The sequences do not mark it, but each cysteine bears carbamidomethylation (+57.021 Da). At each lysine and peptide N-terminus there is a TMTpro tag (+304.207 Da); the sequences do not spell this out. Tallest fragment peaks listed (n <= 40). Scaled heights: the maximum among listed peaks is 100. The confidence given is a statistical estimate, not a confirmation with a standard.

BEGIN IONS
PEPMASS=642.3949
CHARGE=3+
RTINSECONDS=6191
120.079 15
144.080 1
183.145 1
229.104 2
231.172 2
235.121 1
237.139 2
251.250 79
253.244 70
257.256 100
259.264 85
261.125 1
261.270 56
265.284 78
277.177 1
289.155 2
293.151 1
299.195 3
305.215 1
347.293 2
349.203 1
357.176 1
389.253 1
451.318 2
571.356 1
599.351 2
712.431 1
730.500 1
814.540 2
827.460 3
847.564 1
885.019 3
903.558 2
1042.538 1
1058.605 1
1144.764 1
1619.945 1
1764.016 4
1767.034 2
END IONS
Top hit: FFLDQSKK
Confidence: 0.90
Alternatives: none in contention
Theoretical neutral mass: 1924.1604 Da | Precursor mass error: +1.3 ppm | Intensity explained: 5% | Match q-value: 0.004 | Precursor neutral mass: 1924.163 Da | Residues whose order the peaks leave open: F1-F2, Q5-S6
Assignments: 120.079 -> imm F | 305.215 -> tag ion | 451.318 -> y1 | 571.356 -> a2 | 599.351 -> b2 | 712.431 -> b3 | 827.460 -> b4 | 1042.538 -> b6

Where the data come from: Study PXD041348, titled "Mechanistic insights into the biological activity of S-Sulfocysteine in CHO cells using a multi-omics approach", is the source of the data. Sample species: Cricetulus griseus. Sample details: run type: fraction series; strain: CHO-K1 GS; material: cells; extract: tryptic peptides, high pH reversed-phase fraction; fraction: fraction 4. The digestion used trypsin. Recorded on timsTOF Pro.